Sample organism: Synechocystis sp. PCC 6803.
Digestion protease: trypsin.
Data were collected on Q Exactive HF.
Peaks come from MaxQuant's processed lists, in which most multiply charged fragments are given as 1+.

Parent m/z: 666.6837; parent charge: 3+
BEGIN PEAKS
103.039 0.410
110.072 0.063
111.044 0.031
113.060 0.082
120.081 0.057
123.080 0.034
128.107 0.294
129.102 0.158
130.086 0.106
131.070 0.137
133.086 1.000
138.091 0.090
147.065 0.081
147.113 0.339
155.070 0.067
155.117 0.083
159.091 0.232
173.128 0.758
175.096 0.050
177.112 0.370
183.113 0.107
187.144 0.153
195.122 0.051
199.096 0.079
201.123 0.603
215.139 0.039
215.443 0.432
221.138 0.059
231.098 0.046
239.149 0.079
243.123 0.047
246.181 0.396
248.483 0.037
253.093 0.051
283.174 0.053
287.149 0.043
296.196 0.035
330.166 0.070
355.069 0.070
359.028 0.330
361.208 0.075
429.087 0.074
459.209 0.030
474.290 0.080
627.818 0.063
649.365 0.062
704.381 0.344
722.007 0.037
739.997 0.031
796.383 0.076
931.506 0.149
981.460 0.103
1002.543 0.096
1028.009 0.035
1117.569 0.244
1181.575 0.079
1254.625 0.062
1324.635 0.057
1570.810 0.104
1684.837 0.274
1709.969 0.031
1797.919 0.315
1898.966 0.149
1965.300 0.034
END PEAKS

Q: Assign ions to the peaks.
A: 147.113 y1 +K, 246.181 y2 +V, 361.208 y3 +D, 474.290 y4 +L, 704.381 y6 +TE, 931.506 y9 +GGI, 1002.543 y10 +A, 1117.569 y11 +D, 1254.625 y12 +H, 627.818 y12²⁺, 1684.837 y16, 1797.919 y17 +I, 1898.966 y18 +T, 201.123 b2 +VT, 1181.575 b12, 129.102 y1-H2O, 130.086 y1-NH3, 183.113 b2-H2O, 296.196 b3-H2O, 173.128 a2, 187.144 internal TI-CO, 215.139 internal TI, 231.098 internal TE, 253.093 internal HD, 330.166 internal TID, 459.209 internal TELD, 110.072 immonium H

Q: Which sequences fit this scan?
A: VTIDLTTHDAGGITELDVK
How sure: 99%

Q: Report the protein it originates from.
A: Putative pterin-4-alpha-carbinolamine dehydratase (ssl2296, P73790), residues 68 to 86.

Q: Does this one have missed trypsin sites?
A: None.

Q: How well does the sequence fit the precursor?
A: The mass error is -1.2 ppm, as the calculated m/z is 666.6845.

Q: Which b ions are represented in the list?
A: b2 and b12.